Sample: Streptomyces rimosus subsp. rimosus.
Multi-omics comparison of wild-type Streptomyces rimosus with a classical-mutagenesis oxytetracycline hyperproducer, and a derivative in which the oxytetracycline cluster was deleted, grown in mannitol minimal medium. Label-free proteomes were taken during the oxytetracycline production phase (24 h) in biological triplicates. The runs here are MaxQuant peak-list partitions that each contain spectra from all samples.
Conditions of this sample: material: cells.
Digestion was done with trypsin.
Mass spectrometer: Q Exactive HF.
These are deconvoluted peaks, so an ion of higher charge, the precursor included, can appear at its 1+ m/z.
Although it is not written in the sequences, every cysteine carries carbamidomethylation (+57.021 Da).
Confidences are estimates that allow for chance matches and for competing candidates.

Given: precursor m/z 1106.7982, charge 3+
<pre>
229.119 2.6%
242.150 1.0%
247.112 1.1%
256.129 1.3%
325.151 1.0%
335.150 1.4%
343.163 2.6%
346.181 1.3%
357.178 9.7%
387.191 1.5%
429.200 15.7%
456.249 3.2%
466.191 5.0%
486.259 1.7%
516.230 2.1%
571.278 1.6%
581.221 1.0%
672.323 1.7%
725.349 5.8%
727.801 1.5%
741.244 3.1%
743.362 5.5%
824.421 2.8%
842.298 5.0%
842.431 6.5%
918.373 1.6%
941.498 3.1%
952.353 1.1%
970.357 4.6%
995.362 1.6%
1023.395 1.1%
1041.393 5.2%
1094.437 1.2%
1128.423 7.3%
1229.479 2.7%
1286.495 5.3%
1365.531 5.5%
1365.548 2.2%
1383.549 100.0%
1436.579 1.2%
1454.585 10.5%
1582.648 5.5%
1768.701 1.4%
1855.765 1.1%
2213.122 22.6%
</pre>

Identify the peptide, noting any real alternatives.
DIQVDTAVVCTTCSGEGAAPGTSAQTCDMCR
ID confidence: confident

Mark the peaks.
{"229.119": "b2", "242.150": "int IQ", "256.129": "int PGT", "335.150": "y2", "343.163": "int QVD", "357.178": "b3", "387.191": "int VDTA", "456.249": "b4", "466.191": "y3", "571.278": "b5", "581.221": "y4", "672.323": "b6", "725.349": "b7-H2O", "727.801": "y13++", "741.244": "y5", "743.362": "b7", "824.421": "b8-H2O", "842.298": "y6", "842.431": "b8", "941.498": "b9", "952.353": "y7-H2O", "970.357": "y7", "1023.395": "y8-H2O", "1041.393": "y8", "1128.423": "y9", "1229.479": "y10", "1286.495": "y11", "1365.531": "y12-H2O", "1365.548": "y26-H2O++", "1383.549": "y12", "1436.579": "y13-H2O", "1454.585": "y13", "1582.648": "y15", "1768.701": "y17", "1855.765": "y18"}

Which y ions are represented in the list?
y2, y3, y4, y5, y6, y7, y8, y9, y10, y11, y12, y13, y15, y17 and y18.